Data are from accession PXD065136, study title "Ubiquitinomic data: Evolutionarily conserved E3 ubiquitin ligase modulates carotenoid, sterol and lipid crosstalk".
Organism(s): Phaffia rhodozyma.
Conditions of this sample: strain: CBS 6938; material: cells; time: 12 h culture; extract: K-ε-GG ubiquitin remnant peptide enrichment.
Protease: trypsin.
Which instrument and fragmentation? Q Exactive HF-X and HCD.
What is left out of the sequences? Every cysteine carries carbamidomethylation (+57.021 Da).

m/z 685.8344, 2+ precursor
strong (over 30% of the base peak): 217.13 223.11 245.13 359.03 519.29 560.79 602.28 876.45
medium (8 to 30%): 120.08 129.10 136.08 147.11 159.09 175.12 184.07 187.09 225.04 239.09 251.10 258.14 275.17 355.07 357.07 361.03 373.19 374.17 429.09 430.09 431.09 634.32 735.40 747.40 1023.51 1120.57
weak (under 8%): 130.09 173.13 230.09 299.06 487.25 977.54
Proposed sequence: SYPFELDPFQK (secure)
Modified residues: none
Error: -0.9 ppm
Intensity explained: 69%
Backbone bonds with an ion: 8 of 10
Protein's organism: Phaffia rhodozyma
Peak annotations: 519.29 y4 | 223.11 a2 | 217.13 int PF-CO | 245.13 int PF | 876.45 y7 | 560.79 y9++ | 602.28 int PFELD | 1023.51 y8 | 1120.57 y9 | 374.17 int PFE | 747.40 y6 | 120.08 immonium F | 147.11 y1 | 136.08 immonium Y | 634.32 y5 | 129.10 y1-H2O | 373.19 int PFQ | 251.10 b2 | 258.14 y2-NH3 | 275.17 y2 | 130.09 y1-NH3 | 487.25 int PFEL